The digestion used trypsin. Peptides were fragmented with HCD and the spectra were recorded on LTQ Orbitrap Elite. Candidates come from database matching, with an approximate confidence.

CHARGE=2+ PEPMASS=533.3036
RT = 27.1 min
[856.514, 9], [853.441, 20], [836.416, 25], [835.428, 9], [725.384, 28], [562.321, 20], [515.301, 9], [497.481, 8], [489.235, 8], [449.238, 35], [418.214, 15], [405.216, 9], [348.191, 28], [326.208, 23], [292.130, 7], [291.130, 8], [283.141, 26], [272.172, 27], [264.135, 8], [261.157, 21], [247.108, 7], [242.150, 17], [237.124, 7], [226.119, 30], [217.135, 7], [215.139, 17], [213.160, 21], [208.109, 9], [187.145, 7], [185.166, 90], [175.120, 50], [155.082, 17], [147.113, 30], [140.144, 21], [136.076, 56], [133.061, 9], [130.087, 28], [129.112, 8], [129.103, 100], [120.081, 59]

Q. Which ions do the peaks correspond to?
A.
y1 +K	147.113
y2 +N	261.157
y3 +S	348.191
y4 +T	449.238
y5 +L	562.321
y6 +Y	725.384
y7 +Q	853.441
b2 +VI	213.160
y1-18	129.103
y1-17	130.087
y7-18	835.428
y7-17	836.416
a2	185.166
int. LT-28	187.145
int. LT	215.139
int. IQ	242.150
int. QY-28	264.135
int. QY	292.130
int. IQY	405.216
imm Y	136.076

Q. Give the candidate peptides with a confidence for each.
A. {"VIQYLTSNK": 0.99}

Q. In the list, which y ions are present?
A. y1, y2, y3, y4, y5, y6 and y7.

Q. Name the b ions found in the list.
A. b2.

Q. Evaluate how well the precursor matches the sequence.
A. Since the calculated m/z is 533.3006, the error works out to +5.7 ppm.